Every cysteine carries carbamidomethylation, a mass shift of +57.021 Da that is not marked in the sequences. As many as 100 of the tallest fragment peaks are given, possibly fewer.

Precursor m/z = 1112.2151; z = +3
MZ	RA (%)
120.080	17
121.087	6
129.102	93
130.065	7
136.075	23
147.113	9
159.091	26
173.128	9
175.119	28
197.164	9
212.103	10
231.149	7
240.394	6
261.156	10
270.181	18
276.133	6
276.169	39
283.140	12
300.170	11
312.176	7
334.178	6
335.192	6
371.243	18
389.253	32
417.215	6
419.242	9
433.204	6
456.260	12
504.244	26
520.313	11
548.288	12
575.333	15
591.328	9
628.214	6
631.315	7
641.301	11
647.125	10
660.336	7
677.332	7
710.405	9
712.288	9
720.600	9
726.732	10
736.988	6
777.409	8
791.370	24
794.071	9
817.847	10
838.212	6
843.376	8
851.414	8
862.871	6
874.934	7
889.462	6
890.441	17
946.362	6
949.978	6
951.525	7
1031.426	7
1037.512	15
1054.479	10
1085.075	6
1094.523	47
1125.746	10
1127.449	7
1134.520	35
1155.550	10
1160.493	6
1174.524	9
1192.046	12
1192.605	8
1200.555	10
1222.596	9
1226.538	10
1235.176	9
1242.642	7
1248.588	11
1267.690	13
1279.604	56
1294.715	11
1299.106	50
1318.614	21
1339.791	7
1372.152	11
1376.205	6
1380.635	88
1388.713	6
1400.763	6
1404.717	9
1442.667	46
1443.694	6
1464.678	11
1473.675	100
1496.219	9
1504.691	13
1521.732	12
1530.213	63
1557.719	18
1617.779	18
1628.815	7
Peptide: FKLWYTLDRAPEAWDYGQGFVNEEMIR 99%
PTMs: none; Elemental formula: C155H220N38O43S; Error: +9.5 ppm; Intensity explained: 57%; Bond coverage: 20 of 26; Taxon: Homo sapiens; Stretches of unproven order: F1-K2, R9-A10, P11-W14, M25-I26
What each peak is:
120.080,F immonium
136.075,Y immonium
159.091,W immonium
175.119,y1
276.169,b2
300.170,internal LW
371.243,b3-H2O
389.253,b3
419.242,y3
548.288,y4
575.333,b4
591.328,internal KLWY
631.315,y11-H2O 2+
677.332,y5
791.370,y6
889.462,b14 2+
890.441,y7
1037.512,y8
1094.523,y9
1134.520,y19 2+
1192.046,y20 2+
1222.596,y10
1248.588,y21 2+
1279.604,y11
1294.715,b10
1299.106,y22 2+
1372.152,y23-NH3 2+
1380.635,y23 2+
1442.667,y12
1464.678,y24-H2O 2+
1473.675,y24 2+
1521.732,y25-NH3 2+
1530.213,y25 2+
1557.719,y13

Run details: The sample was sourced from Homo sapiens. Recorded for this sample: clinical group: histologically normal; time: fetal; material: liver; extract: basic reversed-phase peptide fractionation; method: basic reversed-phase fractionation, LTQ Orbitrap Elite; fraction: 02. The peptides result from digestion with trypsin. Tandem mass spectra were obtained by HCD.